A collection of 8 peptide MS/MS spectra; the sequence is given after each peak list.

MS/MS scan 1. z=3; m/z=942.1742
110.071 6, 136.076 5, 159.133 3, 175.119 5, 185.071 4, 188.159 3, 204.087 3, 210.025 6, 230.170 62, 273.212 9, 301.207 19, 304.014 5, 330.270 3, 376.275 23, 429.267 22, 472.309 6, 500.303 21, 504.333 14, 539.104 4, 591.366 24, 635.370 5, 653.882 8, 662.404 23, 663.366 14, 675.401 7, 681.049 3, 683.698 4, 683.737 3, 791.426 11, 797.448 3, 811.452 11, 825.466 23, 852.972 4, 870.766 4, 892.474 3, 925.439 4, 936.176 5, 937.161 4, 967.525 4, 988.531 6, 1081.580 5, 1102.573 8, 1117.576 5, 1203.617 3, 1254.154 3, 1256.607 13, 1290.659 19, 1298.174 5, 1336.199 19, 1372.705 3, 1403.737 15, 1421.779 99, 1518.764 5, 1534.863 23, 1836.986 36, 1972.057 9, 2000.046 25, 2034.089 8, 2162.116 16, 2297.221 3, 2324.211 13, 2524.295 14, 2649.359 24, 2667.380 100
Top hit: [TMT6plex]-AQAYQTGK[TMT6plex]DISTNYYASQK[TMT6plex] (confidence 99%)
Annotation: 136.076 is immonium Y, 230.170 is cleaved tag, 273.212 is a_1, 301.207 is b_1, 376.275 is y_1, 429.267 is b_2, 472.309 is a_3, 500.303 is b_3, 504.333 is y_2, 591.366 is y_3, 635.370 is a_4, 653.882 is b_8++, 662.404 is y_4, 663.366 is b_4, 791.426 is b_5, 811.452 is b_11++, 825.466 is y_5, 852.972 is b_12-H2O++, 892.474 is b_6, 936.176 is precursor-H2O+++, 988.531 is y_6, 1081.580 is y_15++, 1102.573 is y_7, 1117.576 is b_16++, 1203.617 is y_8, 1254.154 is y_18-NH3++, 1290.659 is y_9, 1403.737 is y_10, 1421.779 is b_9, 1518.764 is y_11, 1534.863 is b_10, 1836.986 is b_13, 1972.057 is a_14, 2000.046 is b_14, 2034.089 is y_14, 2524.295 is y_18

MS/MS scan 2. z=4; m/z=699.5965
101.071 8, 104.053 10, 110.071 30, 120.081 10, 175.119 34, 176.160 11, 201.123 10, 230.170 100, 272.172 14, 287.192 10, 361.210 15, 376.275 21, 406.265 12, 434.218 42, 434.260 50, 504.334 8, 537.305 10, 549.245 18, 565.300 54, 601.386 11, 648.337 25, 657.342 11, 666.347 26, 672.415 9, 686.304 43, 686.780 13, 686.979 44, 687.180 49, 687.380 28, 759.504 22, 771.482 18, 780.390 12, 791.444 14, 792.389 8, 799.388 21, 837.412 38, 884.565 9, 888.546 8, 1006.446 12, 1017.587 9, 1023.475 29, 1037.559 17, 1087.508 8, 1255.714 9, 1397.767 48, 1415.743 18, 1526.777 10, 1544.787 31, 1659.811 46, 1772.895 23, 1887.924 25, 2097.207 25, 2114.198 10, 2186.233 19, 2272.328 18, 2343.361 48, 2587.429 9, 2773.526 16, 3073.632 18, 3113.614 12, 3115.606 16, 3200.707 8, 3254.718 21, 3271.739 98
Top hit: [TMT6plex]-GFMTNGADIDEC[Carbamidomethyl]K[TMT6plex]VIHDVC[Carbamidomethyl]R (confidence 99%)
Annotation: 104.053 is immonium M, 110.071 is immonium H, 120.081 is immonium F, 175.119 is y_1, 230.170 is cleaved tag, 287.192 is b_1, 406.265 is a_2, 434.218 is y_3, 434.260 is b_2, 537.305 is a_3, 549.245 is y_4, 565.300 is b_3, 648.337 is b_4-H2O, 666.347 is b_4, 686.304 is y_5, 780.390 is b_5, 799.388 is y_6, 837.412 is b_6, 1006.446 is b_8-NH3, 1023.475 is b_8, 1255.714 is y_8, 1415.743 is y_9, 1526.777 is y_10-H2O, 1544.787 is y_10, 1659.811 is y_11, 1772.895 is y_12, 1887.924 is y_13

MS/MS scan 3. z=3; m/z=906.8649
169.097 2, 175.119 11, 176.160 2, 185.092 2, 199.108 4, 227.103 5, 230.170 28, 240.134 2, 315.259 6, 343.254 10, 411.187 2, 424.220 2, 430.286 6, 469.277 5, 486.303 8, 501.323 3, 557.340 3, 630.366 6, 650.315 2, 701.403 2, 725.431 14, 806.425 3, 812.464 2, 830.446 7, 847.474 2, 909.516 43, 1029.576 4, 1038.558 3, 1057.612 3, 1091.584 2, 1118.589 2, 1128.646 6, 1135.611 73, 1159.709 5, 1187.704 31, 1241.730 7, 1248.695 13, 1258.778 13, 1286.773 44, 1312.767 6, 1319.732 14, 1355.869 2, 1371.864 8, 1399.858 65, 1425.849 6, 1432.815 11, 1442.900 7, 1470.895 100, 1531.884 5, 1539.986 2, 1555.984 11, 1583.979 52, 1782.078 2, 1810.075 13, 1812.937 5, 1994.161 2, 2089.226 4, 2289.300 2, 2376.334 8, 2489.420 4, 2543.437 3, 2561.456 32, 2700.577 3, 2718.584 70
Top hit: [TMT6plex]-LSAEAEK[TMT6plex]VLALPEPSPAAPTLR (confidence 99%)
Annotation: 169.097 is internal PA, 175.119 is y_1, 185.092 is internal PS, 199.108 is internal PT, 227.103 is internal PE, 230.170 is cleaved tag, 240.134 is internal PAA, 315.259 is a_1, 343.254 is b_1, 411.187 is internal PEPS, 424.220 is internal PSPAA, 430.286 is b_2, 469.277 is y_4-NH3, 486.303 is y_4, 501.323 is b_3, 557.340 is y_5, 630.366 is b_4, 701.403 is b_5, 725.431 is y_7, 812.464 is y_8, 830.446 is b_6, 909.516 is y_9, 1038.558 is y_10, 1118.589 is y_11-NH3, 1135.611 is y_11, 1159.709 is a_7, 1187.704 is b_7, 1248.695 is y_12, 1258.778 is a_8, 1286.773 is b_8, 1319.732 is y_13, 1371.864 is a_9, 1399.858 is b_9, 1432.815 is y_14, 1442.900 is a_10, 1470.895 is b_10, 1531.884 is y_15, 1555.984 is a_11, 1583.979 is b_11, 1782.078 is a_13, 1810.075 is b_13, 1994.161 is b_15, 2089.226 is y_18, 2289.300 is y_20, 2376.334 is y_21, 2718.584 is precursor

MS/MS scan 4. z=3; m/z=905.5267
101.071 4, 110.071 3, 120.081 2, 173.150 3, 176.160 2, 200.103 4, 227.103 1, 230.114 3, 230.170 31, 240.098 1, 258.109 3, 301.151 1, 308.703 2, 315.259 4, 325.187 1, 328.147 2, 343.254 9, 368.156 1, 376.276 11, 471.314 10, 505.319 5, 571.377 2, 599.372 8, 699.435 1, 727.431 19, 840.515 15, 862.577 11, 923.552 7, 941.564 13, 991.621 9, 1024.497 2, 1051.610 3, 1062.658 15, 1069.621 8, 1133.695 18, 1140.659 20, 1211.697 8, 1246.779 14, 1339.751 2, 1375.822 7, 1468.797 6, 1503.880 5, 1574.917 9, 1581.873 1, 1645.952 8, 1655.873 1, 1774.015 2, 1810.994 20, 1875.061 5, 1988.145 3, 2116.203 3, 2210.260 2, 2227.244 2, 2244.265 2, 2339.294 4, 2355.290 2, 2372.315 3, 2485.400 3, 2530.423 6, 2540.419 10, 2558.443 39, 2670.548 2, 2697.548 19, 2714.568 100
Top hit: [TMT6plex]-LQQQLTQAAQELAAEK[TMT6plex]EK[TMT6plex] (confidence 99%)
Annotation: 101.071 is immonium Q, 200.103 is internal QA, 230.114 is internal TQ, 230.170 is cleaved tag, 240.098 is internal QE-H2O, 258.109 is internal QE, 301.151 is internal TQA, 315.259 is a_1, 343.254 is b_1, 376.276 is y_1, 471.314 is b_2, 505.319 is y_2, 571.377 is a_3, 599.372 is b_3, 699.435 is a_4, 727.431 is b_4, 840.515 is b_5, 862.577 is y_3, 923.552 is b_6-H2O, 941.564 is b_6, 991.621 is y_4, 1051.610 is b_7-H2O, 1062.658 is y_5, 1069.621 is b_7, 1133.695 is y_6, 1140.659 is b_8, 1211.697 is b_9, 1246.779 is y_7, 1339.751 is b_10, 1375.822 is y_8, 1468.797 is b_11, 1503.880 is y_9, 1574.917 is y_10, 1581.873 is b_12, 1645.952 is y_11, 1774.015 is y_12, 1875.061 is y_13, 1988.145 is y_14, 2116.203 is y_15, 2210.260 is b_16, 2227.244 is y_16-NH3, 2244.265 is y_16, 2339.294 is b_17, 2355.290 is y_17-NH3, 2372.315 is y_17, 2714.568 is precursor

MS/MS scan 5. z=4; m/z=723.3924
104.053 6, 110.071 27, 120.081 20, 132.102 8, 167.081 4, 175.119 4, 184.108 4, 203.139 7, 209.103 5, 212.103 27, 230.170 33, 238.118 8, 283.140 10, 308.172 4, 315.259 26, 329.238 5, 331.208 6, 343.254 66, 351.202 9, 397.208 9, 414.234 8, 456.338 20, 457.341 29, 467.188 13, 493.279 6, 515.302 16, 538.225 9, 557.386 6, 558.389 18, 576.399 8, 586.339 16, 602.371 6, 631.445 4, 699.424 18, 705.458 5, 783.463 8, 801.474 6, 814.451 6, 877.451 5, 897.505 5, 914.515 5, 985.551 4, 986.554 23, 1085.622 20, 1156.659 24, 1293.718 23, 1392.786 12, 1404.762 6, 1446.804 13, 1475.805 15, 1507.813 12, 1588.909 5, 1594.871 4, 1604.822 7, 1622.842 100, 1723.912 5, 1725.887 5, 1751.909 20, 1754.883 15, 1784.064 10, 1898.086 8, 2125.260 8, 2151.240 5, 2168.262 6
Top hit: [TMT6plex]-ITSAPDMEDILTESEIK[TMT6plex]LDGVR (confidence 90%)
Annotation: 104.053 is immonium M, 175.119 is y_1, 230.170 is cleaved tag, 315.259 is a_1, 331.208 is y_3, 343.254 is b_1, 602.371 is b_4, 699.424 is b_5, 814.451 is b_6, 1588.909 is y_12

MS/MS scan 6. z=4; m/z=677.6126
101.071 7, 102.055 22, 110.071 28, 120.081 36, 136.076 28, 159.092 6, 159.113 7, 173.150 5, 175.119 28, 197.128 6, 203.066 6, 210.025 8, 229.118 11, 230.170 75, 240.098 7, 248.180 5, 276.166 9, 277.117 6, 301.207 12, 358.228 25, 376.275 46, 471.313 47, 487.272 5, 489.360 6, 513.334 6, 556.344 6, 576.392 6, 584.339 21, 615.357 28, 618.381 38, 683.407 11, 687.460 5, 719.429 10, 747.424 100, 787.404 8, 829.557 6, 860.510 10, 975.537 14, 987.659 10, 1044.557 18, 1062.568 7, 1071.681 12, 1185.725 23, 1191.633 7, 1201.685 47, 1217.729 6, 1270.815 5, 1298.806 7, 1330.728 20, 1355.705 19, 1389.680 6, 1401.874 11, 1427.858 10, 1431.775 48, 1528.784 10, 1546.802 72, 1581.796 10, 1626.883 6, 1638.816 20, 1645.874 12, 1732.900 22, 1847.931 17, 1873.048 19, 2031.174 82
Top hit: [TMT6plex]-QLFEIDSVDTEGK[TMT6plex]GDIQQAR (confidence 99%)
Annotation: 101.071 is immonium Q, 102.055 is immonium E, 120.081 is immonium F, 175.119 is y_1, 203.066 is internal DS, 229.118 is internal ID, 230.170 is cleaved tag, 277.117 is internal FE, 358.228 is b_1, 471.313 is b_2, 615.357 is y_5, 618.381 is b_3, 719.429 is a_4, 747.424 is b_4, 787.404 is y_7, 860.510 is b_5, 975.537 is b_6, 1044.557 is b_7-H2O, 1062.568 is b_7, 1201.685 is y_9, 1330.728 is y_10, 1431.775 is y_11, 1528.784 is y_12-H2O, 1546.802 is y_12, 1645.874 is y_13, 1732.900 is y_14, 1847.931 is y_15

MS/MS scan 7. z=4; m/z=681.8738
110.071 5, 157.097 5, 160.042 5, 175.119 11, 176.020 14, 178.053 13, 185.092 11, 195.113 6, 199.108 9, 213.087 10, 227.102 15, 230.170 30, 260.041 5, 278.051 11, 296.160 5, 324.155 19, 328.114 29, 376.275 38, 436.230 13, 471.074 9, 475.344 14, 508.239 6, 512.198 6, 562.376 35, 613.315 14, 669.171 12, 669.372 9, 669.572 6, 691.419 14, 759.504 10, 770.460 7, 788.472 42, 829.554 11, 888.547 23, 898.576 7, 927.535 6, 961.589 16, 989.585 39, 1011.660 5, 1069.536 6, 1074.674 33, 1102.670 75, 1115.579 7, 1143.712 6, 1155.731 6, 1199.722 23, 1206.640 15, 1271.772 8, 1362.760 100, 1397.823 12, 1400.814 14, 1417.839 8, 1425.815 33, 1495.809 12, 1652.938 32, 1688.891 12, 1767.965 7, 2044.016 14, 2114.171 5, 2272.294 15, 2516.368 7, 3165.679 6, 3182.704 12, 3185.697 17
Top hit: [TMT6plex]-K[TMT6plex]LEC[Carbamidomethyl]LPPEPSPDDPESVK[TMT6plex] (confidence 99%)
Annotation: 230.170 is cleaved tag, 324.155 is internal PPE, 328.114 is internal PDD, 376.275 is y_1, 475.344 is y_2, 508.239 is internal PPEPS, 512.198 is internal PSPDD, 562.376 is y_3, 691.419 is y_4, 770.460 is y_5-H2O, 788.472 is y_5, 829.554 is b_3, 961.589 is a_4, 989.585 is b_4, 1069.536 is y_17++, 1074.674 is a_5, 1102.670 is b_5, 1115.579 is y_8, 1199.722 is b_6, 1397.823 is a_8, 1425.815 is b_8

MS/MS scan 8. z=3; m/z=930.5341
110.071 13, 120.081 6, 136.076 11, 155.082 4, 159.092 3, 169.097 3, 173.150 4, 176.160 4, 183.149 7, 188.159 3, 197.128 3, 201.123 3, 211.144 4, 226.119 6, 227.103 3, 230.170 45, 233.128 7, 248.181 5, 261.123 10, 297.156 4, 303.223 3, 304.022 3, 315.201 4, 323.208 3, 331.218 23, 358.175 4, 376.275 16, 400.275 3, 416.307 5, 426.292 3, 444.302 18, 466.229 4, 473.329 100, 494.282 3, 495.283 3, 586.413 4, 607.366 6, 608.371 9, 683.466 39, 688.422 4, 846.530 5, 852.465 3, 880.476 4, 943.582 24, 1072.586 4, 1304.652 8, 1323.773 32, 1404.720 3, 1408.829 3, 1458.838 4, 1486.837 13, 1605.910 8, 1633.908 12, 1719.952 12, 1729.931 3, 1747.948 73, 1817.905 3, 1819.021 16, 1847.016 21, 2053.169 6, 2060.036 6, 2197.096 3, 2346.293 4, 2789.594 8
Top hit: [TMT6plex]-TLPFYK[TMT6plex]DYFNVPYPLPK[TMT6plex] (confidence 99%)
Annotation: 120.081 is immonium F, 136.076 is immonium Y, 183.149 is internal LP-CO, 197.128 is internal VP, 211.144 is internal LP, 230.170 is cleaved tag, 233.128 is internal PY-CO, 261.123 is internal PY, 303.223 is a_1, 331.218 is b_1, 358.175 is internal PYP, 376.275 is y_1, 416.307 is a_2, 426.292 is b_2-H2O, 444.302 is b_2, 473.329 is y_2, 586.413 is y_3, 683.466 is y_4, 688.422 is b_4, 846.530 is y_5, 880.476 is internal PFYK[TMT6plex]D, 943.582 is y_6, 1323.773 is b_7, 1458.838 is a_8, 1486.837 is b_8, 1605.910 is a_9, 1633.908 is b_9, 1719.952 is a_10, 1729.931 is b_10-H2O, 1747.948 is b_10, 1819.021 is a_11, 1847.016 is b_11, 2346.293 is y_15, 2789.594 is precursor

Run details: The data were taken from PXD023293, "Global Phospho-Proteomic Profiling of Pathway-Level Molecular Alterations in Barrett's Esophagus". The sample material stems from Homo sapiens. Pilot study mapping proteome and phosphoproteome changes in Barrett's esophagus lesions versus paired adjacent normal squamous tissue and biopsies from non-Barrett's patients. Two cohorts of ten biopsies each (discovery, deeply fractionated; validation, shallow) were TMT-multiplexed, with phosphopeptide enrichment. The proteins underwent trypsin digestion. Acquisition instrument: Q Exactive HF-X. These are deconvoluted peaks, so an ion of higher charge, the precursor included, can appear at its 1+ m/z.